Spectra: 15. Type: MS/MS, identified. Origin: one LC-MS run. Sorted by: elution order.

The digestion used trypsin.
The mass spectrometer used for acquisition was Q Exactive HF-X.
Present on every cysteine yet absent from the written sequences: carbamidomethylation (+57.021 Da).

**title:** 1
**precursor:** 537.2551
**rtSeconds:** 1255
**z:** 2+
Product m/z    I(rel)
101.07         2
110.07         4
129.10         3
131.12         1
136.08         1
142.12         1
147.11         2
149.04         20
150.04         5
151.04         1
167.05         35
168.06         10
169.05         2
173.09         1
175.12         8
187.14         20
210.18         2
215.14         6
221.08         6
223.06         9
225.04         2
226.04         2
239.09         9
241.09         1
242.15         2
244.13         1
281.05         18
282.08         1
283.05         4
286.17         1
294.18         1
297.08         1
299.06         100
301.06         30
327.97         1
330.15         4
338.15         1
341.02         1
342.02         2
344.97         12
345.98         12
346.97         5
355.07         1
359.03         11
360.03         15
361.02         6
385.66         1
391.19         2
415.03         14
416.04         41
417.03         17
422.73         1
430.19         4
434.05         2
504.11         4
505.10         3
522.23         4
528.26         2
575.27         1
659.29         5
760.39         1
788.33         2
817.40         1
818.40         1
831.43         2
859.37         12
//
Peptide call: TIAEHMTDR (prob. 0.90)
Backbone bonds with an ion: 6 of 8
Fragment annotation: 187.14: a2; 859.37: y7; 175.12: y1; 215.14: b2; 659.29: y5; 330.15: y5^2+; 430.19: y7^2+; 522.23: y4; 110.07: H immonium; 788.33: y6; 391.19: y3; 286.17: b3; 385.66: y6-18^2+

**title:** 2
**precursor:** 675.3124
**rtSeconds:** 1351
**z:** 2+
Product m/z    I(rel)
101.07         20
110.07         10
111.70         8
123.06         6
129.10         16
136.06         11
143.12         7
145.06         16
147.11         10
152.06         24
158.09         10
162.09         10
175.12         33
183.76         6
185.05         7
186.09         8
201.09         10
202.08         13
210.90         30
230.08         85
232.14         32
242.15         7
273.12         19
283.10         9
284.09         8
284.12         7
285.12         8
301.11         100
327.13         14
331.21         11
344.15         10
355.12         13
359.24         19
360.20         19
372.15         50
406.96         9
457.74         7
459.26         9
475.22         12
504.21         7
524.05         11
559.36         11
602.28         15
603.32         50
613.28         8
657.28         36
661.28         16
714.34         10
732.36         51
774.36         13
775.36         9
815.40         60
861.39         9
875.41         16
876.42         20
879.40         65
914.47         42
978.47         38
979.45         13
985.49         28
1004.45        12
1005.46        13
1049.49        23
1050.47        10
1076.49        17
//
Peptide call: DNAAVM(+15.99)EGSQVGR (prob. 0.99)
Backbone bonds with an ion: 10 of 12
Fragment annotation: 301.11: b3; 230.08: b2; 879.40: y8; 815.40: y8-64; 732.36: y7; 372.15: b4; 603.32: y6; 914.47: y9-64; 978.47: y9; 175.12: y1; 232.14: y2; 1049.49: y10; 101.07: Q immonium; 273.12: a3; 145.06: internal GS; 202.08: a2; 355.12: b4-17; 331.21: y3; 344.15: a4; 714.34: y7-18; 158.09: y1-17; 459.26: y4; 861.39: y8-18; 283.10: b3-18; 186.09: internal NA; 284.09: b3-17; 242.15: internal AAV

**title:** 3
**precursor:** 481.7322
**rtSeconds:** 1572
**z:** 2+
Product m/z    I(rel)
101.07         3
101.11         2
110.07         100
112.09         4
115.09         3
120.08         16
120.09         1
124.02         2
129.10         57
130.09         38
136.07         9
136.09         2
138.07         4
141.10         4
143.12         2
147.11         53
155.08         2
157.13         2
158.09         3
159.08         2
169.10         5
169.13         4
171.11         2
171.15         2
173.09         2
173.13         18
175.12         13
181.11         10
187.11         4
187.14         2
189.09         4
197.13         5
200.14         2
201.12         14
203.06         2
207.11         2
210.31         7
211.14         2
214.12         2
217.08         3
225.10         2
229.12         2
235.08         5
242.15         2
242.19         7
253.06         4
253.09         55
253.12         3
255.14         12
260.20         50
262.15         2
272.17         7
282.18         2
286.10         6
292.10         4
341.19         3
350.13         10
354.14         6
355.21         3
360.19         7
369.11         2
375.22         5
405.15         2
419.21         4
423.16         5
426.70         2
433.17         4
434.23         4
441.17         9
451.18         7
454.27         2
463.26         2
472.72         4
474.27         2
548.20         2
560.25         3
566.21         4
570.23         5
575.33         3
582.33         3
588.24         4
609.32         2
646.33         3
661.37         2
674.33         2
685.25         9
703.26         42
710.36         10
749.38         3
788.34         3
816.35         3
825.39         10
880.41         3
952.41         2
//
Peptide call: HDTSFDLK (prob. 0.99)
Backbone bonds with an ion: 7 of 7
Fragment annotation: 110.07: H immonium; 129.10: y1-18; 253.09: b2; 147.11: y1; 260.20: y2; 703.26: b6; 130.09: y1-17; 120.08: F immonium; 201.12: internal DL-28; 710.36: y6; 350.13: internal SFD; 825.39: y7; 685.25: b6-18; 441.17: b4; 242.19: y2-18; 451.18: internal DTSF; 354.14: b3; 423.16: b4-18; 375.22: y3; 235.08: b2-18; 570.23: b5-18; 588.24: b5; 472.72: prec-18^2+; 189.09: internal TS; 816.35: b7; 217.08: internal DT; 225.10: a2; 101.11: K immonium; 229.12: internal DL; 609.32: y5

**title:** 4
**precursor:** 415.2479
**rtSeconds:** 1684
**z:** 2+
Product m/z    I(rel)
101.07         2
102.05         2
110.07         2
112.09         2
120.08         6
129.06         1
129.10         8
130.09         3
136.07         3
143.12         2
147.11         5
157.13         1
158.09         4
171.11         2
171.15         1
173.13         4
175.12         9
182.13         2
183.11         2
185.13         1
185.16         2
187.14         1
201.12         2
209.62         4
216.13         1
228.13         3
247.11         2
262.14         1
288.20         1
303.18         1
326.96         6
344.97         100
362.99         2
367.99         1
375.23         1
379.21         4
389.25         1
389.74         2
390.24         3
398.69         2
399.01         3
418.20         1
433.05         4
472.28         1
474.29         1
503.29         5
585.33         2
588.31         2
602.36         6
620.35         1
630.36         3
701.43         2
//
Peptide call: GAVVNLTR (prob. 0.98)
Backbone bonds with an ion: 5 of 7
Fragment annotation: 175.12: y1; 602.36: y5; 503.29: y4; 158.09: y1-17; 228.13: b3; 101.07: a2; 112.09: R-17 immonium; 701.43: y6; 585.33: y5-17; 389.25: y3; 129.06: b2

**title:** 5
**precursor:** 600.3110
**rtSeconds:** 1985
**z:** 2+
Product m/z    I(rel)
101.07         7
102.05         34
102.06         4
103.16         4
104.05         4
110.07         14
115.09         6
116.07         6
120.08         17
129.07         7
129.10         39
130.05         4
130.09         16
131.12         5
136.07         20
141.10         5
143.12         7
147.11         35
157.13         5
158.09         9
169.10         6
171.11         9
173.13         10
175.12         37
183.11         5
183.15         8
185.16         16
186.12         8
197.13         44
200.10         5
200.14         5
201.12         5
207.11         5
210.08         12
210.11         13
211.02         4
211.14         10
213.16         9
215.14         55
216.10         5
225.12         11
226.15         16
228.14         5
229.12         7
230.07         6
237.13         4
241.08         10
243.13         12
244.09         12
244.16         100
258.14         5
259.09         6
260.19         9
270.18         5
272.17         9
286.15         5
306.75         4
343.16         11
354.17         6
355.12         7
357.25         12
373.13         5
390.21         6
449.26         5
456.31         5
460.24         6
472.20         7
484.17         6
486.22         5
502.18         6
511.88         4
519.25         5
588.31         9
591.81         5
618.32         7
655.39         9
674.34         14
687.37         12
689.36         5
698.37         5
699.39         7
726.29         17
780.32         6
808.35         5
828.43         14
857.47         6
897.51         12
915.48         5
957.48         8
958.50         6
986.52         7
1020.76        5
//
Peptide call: ELEENEVIPK (prob. 0.99)
Backbone bonds with an ion: 7 of 9
Fragment annotation: 244.16: y2; 215.14: a2; 129.10: y1-18; 147.11: y1; 102.05: a1; 726.29: b6-18; 226.15: y2-18; 130.09: y1-17; 828.43: y7; 357.25: y3; 243.13: b2; 343.16: internal NEV; 225.12: b2-18; 957.48: y8; 355.12: internal EEN-18; 472.20: internal ENEV; 699.39: y6; 502.18: internal EENE; 354.17: b3-18; 486.22: internal LEEN; 456.31: y4; 373.13: internal EEN

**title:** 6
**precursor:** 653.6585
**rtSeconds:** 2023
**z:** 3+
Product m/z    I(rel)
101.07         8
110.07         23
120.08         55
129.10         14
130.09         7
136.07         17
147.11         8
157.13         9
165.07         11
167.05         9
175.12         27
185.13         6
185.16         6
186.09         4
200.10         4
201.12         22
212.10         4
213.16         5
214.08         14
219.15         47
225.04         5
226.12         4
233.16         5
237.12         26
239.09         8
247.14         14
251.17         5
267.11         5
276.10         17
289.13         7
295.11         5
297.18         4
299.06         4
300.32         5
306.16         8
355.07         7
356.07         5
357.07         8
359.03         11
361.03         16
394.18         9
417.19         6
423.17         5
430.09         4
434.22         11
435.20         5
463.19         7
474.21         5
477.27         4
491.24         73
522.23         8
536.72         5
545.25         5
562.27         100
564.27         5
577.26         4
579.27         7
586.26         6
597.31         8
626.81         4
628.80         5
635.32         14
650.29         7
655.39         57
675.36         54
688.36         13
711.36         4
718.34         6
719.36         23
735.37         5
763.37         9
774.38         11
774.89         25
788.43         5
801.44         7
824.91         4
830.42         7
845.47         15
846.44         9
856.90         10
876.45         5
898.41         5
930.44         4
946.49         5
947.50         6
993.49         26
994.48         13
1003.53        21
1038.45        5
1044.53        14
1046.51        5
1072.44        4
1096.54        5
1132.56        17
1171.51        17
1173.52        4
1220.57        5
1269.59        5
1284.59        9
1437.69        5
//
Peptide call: VFM(+15.99)QPAHEGTGIIAGGAMR (prob. 0.99)
Backbone bonds with an ion: 16 of 18
Fragment annotation: 562.27: y6; 491.24: y5; 120.08: F immonium; 675.36: y7; 219.15: a2; 175.12: y1; 774.89: y16-17^2+; 719.36: y15^2+; 110.07: H immonium; 1003.53: y11; 1132.56: y12; 1171.51: b11; 276.10: internal M(+15.99)Q; 845.47: y9; 635.32: y13^2+; 247.14: b2; 774.38: y16-18^2+; 434.22: y4; 856.90: y17^2+; 157.13: internal IA-28; 763.37: b15^2+; 1284.59: b12; 394.18: b3; 522.23: b4; 101.07: Q immonium; 306.16: y2; 289.13: y2-17; 586.26: b11^2+; 947.50: y10 iso1; 185.13: internal IA; 417.19: y4-17; 788.43: y8; 946.49: y10; 545.25: y6-17; 295.11: internal FM(+15.99); 423.17: internal FM(+15.99)Q; 474.21: y5-17; 186.09: internal AGG; 626.81: y13-17^2+; 824.91: y17-64^2+; 226.12: internal QP; 930.44: y18^2+; 577.26: b11-18^2+

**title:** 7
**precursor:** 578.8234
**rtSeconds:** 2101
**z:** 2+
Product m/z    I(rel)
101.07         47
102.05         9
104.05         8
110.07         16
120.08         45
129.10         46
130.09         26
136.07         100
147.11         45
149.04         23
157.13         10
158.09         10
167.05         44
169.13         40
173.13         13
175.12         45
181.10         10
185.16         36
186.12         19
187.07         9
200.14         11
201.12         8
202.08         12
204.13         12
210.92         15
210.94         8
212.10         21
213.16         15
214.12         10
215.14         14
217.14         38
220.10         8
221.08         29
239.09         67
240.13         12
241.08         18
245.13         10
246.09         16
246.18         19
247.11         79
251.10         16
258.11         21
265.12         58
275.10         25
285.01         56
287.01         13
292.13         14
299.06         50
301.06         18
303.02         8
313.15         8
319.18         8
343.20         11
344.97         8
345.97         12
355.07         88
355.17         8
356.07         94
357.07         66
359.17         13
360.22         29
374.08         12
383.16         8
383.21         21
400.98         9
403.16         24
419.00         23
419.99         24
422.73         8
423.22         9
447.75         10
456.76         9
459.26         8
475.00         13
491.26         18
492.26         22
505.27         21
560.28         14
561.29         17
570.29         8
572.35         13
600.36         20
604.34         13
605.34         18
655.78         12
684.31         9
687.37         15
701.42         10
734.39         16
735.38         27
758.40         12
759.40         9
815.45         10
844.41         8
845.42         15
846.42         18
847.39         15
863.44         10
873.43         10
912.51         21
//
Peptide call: IMPNTPSLVGK (prob. 0.90)
Backbone bonds with an ion: 6 of 10
Fragment annotation: 129.10: y1-18; 147.11: y1; 217.14: a2; 130.09: y1-17; 912.51: y9; 600.36: y6; 186.12: y2-18; 204.13: y2; 245.13: b2; 447.75: y9-18^2+; 815.45: y8; 701.42: y7; 456.76: y9^2+; 104.05: M immonium

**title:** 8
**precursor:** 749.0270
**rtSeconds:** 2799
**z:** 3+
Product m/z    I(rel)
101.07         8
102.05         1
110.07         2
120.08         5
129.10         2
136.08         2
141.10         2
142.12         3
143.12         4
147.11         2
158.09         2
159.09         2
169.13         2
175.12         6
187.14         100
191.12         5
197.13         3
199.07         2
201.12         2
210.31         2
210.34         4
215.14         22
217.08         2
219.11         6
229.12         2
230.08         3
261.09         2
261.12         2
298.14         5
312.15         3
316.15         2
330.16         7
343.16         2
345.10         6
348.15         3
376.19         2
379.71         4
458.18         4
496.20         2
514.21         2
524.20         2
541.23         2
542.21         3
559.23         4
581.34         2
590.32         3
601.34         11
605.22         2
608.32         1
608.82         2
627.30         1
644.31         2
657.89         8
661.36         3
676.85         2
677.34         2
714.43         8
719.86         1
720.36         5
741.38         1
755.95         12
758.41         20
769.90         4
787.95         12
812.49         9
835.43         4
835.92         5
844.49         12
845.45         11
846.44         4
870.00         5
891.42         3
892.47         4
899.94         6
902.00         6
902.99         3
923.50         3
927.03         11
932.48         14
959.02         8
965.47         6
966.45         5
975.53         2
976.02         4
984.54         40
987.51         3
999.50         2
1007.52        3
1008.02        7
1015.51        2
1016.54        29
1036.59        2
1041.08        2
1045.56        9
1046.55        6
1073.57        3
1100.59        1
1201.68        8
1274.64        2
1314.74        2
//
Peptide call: ESVMEMVSHHFRPEFINR (prob. 0.90)
Backbone bonds with an ion: 9 of 17
Fragment annotation: 965.47: y15^2+; 899.94: y14^2+; 175.12: y1; 835.92: y13^2+ iso1; 720.36: y11^2+; 298.14: b3-18; 120.08: F immonium; 769.90: y12^2+; 835.43: y13^2+; 891.42: y14-17^2+; 199.07: b2-18; 217.08: b2; 676.85: y10^2+; 158.09: y1-17; 110.07: H immonium; 608.82: y9^2+ iso1; 316.15: b3; 102.05: a1; 608.32: y9^2+

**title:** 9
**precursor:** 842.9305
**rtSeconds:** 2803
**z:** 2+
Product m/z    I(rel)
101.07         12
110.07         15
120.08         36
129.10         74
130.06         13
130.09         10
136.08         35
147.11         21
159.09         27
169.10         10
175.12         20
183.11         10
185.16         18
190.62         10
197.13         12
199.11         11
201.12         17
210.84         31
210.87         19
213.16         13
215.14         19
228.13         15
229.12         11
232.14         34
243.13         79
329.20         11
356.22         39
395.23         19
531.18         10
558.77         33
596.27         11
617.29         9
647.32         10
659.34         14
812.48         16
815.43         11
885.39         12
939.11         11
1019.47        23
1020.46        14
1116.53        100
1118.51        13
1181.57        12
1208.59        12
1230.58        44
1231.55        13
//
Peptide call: LELVNPPEEAFVDGR (prob. 0.99)
Backbone bonds with an ion: 7 of 14
Fragment annotation: 1116.53: y10; 243.13: b2; 1230.58: y11; 356.22: b3; 120.08: F immonium; 232.14: y2; 558.77: y10^2+; 1019.47: y9; 175.12: y1; 215.14: a2; 185.16: internal LV-28; 213.16: internal LV

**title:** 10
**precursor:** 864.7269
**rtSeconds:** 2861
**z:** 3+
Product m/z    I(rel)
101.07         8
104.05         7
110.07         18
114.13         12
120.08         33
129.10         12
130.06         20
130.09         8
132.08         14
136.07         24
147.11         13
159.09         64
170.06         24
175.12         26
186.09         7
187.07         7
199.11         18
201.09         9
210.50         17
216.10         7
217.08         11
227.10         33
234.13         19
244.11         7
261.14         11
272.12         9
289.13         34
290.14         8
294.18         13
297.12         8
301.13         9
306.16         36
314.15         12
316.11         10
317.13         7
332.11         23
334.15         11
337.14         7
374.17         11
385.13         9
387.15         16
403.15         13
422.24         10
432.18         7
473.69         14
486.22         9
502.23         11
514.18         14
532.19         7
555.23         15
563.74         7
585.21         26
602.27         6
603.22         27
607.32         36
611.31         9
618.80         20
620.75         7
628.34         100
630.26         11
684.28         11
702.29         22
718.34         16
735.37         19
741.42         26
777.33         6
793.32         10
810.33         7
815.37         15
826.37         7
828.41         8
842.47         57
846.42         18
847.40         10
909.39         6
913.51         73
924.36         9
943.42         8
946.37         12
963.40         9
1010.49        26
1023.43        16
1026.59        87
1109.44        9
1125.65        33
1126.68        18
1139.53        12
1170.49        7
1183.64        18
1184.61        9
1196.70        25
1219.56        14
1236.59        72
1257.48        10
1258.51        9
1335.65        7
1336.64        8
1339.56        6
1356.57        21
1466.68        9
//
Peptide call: WFNTNYHYMVPEFQQGQQFK (prob. 0.99)
Backbone bonds with an ion: 12 of 19
Fragment annotation: 1236.59: y10; 159.09: W immonium; 306.16: a2; 607.32: y5; 120.08: F immonium; 1010.49: y8; 136.07: Y immonium; 1356.57: b10; 618.80: y10^2+; 735.37: y6; 110.07: H immonium; 846.42: y7-17; 718.34: y6-17; 555.23: b8-17^2+; 1219.56: y10-17; 473.69: b7-17^2+; 294.18: y2; 147.11: y1; 314.15: internal QQG; 1139.53: y9; 946.37: b7-17; 129.10: y1-18; 502.23: internal PEFQ; 334.15: b2; 374.17: internal PEF; 1257.48: b9; 422.24: y3; 1466.68: y12; 1109.44: b8-17; 963.40: b7; 130.09: y1-17; 101.07: Q immonium; 1335.65: y11; 104.05: M immonium; 563.74: b8^2+; 620.75: b9-17^2+; 1339.56: b10-17

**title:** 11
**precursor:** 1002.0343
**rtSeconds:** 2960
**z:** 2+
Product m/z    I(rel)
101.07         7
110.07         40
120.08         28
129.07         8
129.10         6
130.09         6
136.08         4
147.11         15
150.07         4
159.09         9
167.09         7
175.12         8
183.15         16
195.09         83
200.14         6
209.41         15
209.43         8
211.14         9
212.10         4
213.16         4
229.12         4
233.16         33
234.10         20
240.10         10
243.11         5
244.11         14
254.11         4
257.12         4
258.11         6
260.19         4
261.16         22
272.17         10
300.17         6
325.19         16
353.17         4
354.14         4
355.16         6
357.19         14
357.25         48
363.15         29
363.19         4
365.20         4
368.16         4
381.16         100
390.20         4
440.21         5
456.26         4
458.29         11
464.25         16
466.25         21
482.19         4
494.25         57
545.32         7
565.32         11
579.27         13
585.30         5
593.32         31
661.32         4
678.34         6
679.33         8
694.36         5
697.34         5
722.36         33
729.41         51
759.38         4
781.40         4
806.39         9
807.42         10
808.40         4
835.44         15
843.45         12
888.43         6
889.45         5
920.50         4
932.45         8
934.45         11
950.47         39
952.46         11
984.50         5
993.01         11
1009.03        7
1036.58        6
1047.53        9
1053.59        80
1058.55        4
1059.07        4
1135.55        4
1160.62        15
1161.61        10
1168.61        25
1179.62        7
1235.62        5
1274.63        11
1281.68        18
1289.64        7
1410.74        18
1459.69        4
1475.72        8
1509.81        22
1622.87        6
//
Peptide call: HGWIVEIDPLNPSSTPIK (prob. 0.99)
Backbone bonds with an ion: 15 of 17
Fragment annotation: 381.16: b3; 195.09: b2; 1053.59: y10; 494.25: b4; 729.41: y7; 357.25: y3; 110.07: H immonium; 950.47: b8; 722.36: b6; 593.32: b5; 363.15: b3-18; 1168.61: y11; 1509.81: y14; 466.25: a4; 1410.74: y13; 1281.68: y12; 325.19: internal PLN; 183.15: internal PL-28; 835.44: b7; 1160.62: b10; 147.11: y1; 244.11: internal GW; 357.19: internal GWI; 843.45: y8; 993.01: prec-18^2+; 1274.63: b11; 565.32: a5; 458.29: y4; 272.17: internal WI-28; 211.14: internal PL; 1047.53: b9; 159.09: W immonium; 932.45: b8-18; 545.32: y5; 167.09: a2; 129.10: y1-18; 130.09: y1-17; 300.17: internal WI; 1622.87: y15; 440.21: internal DPLN; 694.36: a6; 229.12: internal VE; 456.26: internal GWIV; 213.16: internal IV; 212.10: internal NP; 260.19: y2; 353.17: a3

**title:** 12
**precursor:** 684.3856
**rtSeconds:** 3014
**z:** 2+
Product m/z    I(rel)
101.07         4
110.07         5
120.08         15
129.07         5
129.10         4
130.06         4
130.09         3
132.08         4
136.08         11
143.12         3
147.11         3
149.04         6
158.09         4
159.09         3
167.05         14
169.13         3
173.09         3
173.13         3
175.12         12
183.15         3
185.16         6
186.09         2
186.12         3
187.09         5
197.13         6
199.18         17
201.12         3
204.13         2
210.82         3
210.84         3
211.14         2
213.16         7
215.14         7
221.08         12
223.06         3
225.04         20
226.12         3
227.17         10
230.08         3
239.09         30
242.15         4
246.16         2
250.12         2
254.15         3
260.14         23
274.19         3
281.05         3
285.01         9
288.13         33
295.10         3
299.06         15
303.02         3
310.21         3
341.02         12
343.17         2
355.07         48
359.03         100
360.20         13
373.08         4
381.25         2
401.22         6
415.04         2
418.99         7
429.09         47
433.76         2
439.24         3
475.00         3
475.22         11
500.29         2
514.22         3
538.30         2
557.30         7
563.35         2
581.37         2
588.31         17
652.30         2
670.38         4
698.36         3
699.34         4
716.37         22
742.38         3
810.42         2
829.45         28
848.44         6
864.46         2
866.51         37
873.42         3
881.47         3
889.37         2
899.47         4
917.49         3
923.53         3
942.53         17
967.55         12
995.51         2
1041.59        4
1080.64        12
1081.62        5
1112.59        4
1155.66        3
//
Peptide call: TWLTPVLGPVER (prob. 0.98)
Backbone bonds with an ion: 6 of 11
Fragment annotation: 866.51: y8; 288.13: b2; 260.14: a2; 175.12: y1; 967.55: y9; 1080.64: y10; 557.30: y5; 401.22: b3; 158.09: y1-17; 670.38: y6; 159.09: W immonium; 433.76: y8^2+
Looks chimeric with: ILTATVDNANVLLQIDNAR, 3+, precursor 685.38. Ions: 227.17: b2; 246.16: y2; 360.20: y3; 475.22: y4; 588.31: y5; 716.37: y6; 829.45: y7; 942.53: y8; 1112.59: b11

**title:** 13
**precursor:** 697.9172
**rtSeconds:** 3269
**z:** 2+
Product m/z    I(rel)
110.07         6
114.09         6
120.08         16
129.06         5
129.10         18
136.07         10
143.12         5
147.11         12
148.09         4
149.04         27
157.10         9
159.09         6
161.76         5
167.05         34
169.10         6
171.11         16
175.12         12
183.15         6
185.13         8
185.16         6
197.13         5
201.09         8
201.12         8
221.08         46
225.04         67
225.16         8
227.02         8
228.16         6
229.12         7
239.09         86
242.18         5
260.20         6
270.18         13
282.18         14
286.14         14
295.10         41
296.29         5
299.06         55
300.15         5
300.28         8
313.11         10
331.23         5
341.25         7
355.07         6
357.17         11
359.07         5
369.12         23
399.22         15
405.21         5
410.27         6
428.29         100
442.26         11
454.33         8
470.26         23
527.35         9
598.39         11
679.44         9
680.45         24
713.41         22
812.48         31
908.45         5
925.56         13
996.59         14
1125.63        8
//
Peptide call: LGVEALVDAVPALK (prob. 0.99)
Backbone bonds with an ion: 12 of 13
Fragment annotation: 428.29: y4; 812.48: y8; 470.26: b5; 713.41: y7; 129.10: y1-18; 171.11: b2; 399.22: b4; 282.18: internal PAL; 286.14: internal GVE; 270.18: b3; 925.56: y9; 147.11: y1; 598.39: y6; 442.26: a5; 357.17: internal GVEA; 527.35: y5; 410.27: y4-18; 260.20: y2; 300.15: internal VEA; 242.18: a3; 143.12: a2; 331.23: y3

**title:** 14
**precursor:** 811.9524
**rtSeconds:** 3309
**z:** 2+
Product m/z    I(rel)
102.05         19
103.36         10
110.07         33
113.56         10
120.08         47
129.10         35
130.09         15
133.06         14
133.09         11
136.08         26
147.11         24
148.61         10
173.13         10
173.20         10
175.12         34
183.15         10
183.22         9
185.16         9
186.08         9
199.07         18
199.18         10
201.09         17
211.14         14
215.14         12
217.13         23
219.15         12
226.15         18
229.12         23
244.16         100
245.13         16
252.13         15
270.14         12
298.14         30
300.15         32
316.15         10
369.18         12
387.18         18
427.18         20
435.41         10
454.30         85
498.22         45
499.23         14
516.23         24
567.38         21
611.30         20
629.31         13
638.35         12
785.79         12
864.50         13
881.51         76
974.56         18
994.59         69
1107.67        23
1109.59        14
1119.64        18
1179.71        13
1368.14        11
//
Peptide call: ESVEAILGQELPLPK (prob. 0.99)
Backbone bonds with an ion: 8 of 14
Fragment annotation: 244.16: y2; 454.30: y4; 881.51: y8; 994.59: y9; 498.22: b5-18; 129.10: y1-18; 300.15: internal VEA; 298.14: b3-18; 147.11: y1; 516.23: b5; 229.12: internal VE; 1107.67: y10; 567.38: y5; 427.18: b4-18; 611.30: b6-18; 102.05: a1; 387.18: internal SVEA; 199.07: b2-18; 226.15: y2-18; 201.09: internal EA; 130.09: y1-17; 211.14: internal LP; 629.31: b6; 316.15: b3; 183.15: internal LP-28; 186.08: internal GQ

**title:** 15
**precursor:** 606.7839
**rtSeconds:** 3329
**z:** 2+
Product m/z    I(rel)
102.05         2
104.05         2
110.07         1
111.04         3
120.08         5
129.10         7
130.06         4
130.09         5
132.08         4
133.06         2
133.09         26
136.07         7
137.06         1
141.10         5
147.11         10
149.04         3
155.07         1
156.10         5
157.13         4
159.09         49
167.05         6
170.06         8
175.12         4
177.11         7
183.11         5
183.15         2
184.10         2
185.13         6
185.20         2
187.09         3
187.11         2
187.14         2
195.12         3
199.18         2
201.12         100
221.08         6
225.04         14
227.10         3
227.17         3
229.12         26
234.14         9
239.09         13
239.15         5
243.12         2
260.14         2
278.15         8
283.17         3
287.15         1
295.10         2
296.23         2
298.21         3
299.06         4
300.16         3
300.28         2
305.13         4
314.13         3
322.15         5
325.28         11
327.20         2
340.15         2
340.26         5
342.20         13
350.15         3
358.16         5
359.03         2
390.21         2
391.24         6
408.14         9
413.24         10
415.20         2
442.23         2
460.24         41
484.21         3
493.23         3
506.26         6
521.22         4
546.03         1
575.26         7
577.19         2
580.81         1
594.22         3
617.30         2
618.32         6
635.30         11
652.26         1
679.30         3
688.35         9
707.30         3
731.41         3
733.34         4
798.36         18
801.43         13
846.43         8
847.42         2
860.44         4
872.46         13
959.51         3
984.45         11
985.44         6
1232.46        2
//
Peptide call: DIWYEDLMK (prob. 0.99)
Backbone bonds with an ion: 7 of 8
Fragment annotation: 201.12: a2; 159.09: W immonium; 229.12: b2; 798.36: y6; 984.45: y7; 635.30: y5; 147.11: y1; 408.14: internal YED; 278.15: y2; 136.07: Y immonium; 129.10: y1-18; 391.24: y3; 506.26: y4; 130.09: y1-17; 358.16: internal EDL; 521.22: internal YEDL; 679.30: a5; 484.21: y7-17^2+; 707.30: b5; 594.22: internal WYED; 617.30: y5-18; 104.05: M immonium; 415.20: b3; 260.14: y2-18; 102.05: E immonium
Looks chimeric with: DIIALLDPESK, 2+, precursor 607.34. Ions: 234.14: y2; 342.20: b3; 413.24: b4; 460.24: y4; 575.26: y5; 688.35: y6; 801.43: y7; 872.46: y8